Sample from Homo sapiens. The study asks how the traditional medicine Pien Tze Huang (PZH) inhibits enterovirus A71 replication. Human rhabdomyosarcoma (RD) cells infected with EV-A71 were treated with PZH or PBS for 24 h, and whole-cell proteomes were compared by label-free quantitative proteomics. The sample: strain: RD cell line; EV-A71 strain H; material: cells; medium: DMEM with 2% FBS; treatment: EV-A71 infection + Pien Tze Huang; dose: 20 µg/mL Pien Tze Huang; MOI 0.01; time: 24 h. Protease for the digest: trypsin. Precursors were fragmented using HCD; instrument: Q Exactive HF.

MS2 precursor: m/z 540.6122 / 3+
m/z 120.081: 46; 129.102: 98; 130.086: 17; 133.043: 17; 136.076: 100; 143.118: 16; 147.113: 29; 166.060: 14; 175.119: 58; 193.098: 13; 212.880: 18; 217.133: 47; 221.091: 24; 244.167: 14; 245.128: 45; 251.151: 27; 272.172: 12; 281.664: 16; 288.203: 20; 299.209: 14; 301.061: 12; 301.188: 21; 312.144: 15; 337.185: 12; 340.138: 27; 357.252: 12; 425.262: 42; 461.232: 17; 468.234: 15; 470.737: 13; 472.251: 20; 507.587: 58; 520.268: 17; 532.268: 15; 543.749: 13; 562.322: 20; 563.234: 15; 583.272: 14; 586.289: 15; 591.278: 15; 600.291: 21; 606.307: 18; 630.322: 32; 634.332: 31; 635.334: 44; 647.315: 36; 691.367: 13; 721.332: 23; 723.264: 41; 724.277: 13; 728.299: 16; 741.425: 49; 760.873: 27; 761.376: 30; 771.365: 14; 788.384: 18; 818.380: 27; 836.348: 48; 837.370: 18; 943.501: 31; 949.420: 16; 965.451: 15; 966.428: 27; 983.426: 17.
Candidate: VGGIKEDTEEHHLR (firm, 99%)
Modified residues: none
Intensity explained: 29%
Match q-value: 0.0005
Neutral mass: 1618.815 Da
Termini: one end was not made by the enzyme
Residues the ladder does not order: G2-I4, E6-D7, T8-E9
Peak assignments:
m/z 120.081: 46 unassigned; 129.102: 98 a_2; 130.086: 17 unassigned; 133.043: 17 unassigned; 136.076: 100 unassigned; 143.118: 16 unassigned; 147.113: 29 unassigned; 166.060: 14 unassigned; 175.119: 58 y_1; 193.098: 13 unassigned; 212.880: 18 unassigned; 217.133: 47 unassigned; 221.091: 24 unassigned; 244.167: 14 unassigned; 245.128: 45 unassigned; 251.151: 27 unassigned; 272.172: 12 unassigned; 281.664: 16 y_4(2+); 288.203: 20 y_2; 299.209: 14 internal GIK; 301.061: 12 unassigned; 301.188: 21 unassigned; 312.144: 15 unassigned; 337.185: 12 y_5-H2O(2+); 340.138: 27 unassigned; 357.252: 12 unassigned; 425.262: 42 y_3; 461.232: 17 y_7(2+); 468.234: 15 unassigned; 470.737: 13 unassigned; 472.251: 20 unassigned; 507.587: 58 y_13(3+); 520.268: 17 unassigned; 532.268: 15 unassigned; 543.749: 13 unassigned; 562.322: 20 y_4; 563.234: 15 unassigned; 583.272: 14 y_9(2+); 586.289: 15 unassigned; 591.278: 15 unassigned; 600.291: 21 unassigned; 606.307: 18 unassigned; 630.322: 32 unassigned; 634.332: 31 unassigned; 635.334: 44 unassigned; 647.315: 36 y_10(2+); 691.367: 13 y_5; 721.332: 23 unassigned; 723.264: 41 unassigned; 724.277: 13 unassigned; 728.299: 16 unassigned; 741.425: 49 unassigned; 760.873: 27 y_13(2+); 761.376: 30 y_13(2+) 13C; 771.365: 14 unassigned; 788.384: 18 unassigned; 818.380: 27 unassigned; 836.348: 48 unassigned; 837.370: 18 unassigned; 943.501: 31 unassigned; 949.420: 16 unassigned; 965.451: 15 unassigned; 966.428: 27 unassigned; 983.426: 17 unassigned.